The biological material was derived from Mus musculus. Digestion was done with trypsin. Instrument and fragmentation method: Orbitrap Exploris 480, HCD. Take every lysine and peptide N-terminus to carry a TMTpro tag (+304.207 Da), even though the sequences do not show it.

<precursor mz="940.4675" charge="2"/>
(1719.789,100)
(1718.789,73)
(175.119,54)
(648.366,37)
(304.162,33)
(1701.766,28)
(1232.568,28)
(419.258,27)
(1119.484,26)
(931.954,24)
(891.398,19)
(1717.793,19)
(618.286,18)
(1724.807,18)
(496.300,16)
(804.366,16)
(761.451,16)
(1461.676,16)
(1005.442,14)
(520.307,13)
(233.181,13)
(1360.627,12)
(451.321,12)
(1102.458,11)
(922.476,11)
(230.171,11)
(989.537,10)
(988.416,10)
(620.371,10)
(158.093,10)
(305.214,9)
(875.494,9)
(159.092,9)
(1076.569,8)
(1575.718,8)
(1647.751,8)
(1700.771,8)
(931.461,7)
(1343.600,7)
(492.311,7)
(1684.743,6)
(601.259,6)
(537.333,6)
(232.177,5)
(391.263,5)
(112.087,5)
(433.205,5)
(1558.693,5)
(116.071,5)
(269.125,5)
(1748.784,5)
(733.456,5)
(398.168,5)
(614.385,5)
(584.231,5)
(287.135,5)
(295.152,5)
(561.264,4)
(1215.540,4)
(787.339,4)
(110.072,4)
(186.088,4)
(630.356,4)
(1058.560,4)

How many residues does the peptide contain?
A total of 13 residues.

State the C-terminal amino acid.
Arginine (R)

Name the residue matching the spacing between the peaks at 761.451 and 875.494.
They sit 114.043 apart, and that matches asparagine (N) (residue mass 114.043).

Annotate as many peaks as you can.
y_1 +R (175.119) | y_2 +E (304.162) | y_3 +E (433.205) | y_4 +Q (561.264) | y_5 +G (618.286) | y_6 +W (804.366) | y_7 +S (891.398) | y_8 +N (1005.442) | y_9 +N (1119.484) | y_10 +I (1232.568) | y_11 +Q (1360.627) | y_12 +T (1461.676) | b_1 +N (419.258) | b_2 +T (520.307) | b_3 +Q (648.366) | b_4 +I (761.451) | b_5 +N (875.494) | b_6 +N (989.537) | b_7 +S (1076.569) | y_1-NH3 (158.093) | y_2-NH3 (287.135) | y_5-NH3 (601.259) | y_6-NH3 (787.339) | y_8-NH3 (988.416) | y_9-NH3 (1102.458) | y_10-NH3 (1215.540) | y_11-NH3 (1343.600) | b_3-H2O (630.356) | b_7-H2O (1058.560) | a_1 (391.263) | a_2 (492.311) | a_3 (620.371) | a_4 (733.456) | p-H2O²⁺ (931.461) | p-NH3²⁺ (931.954) | internal-GQ (186.088) | imm. R-NH3 (112.087) | imm. W (159.092) | cleaved tag (305.214)

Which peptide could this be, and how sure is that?
NTQINNSWGQEER [secure, 99%]

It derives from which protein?
Galectin-9 (Lgals9, O08573), residues 278 to 290.

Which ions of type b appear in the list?
b1, b2, b3, b4, b5, b6 and b7.

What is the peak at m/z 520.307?
m/z 520.307 is assigned as b_2, that is, the first 2 residues (NT), charge 1+.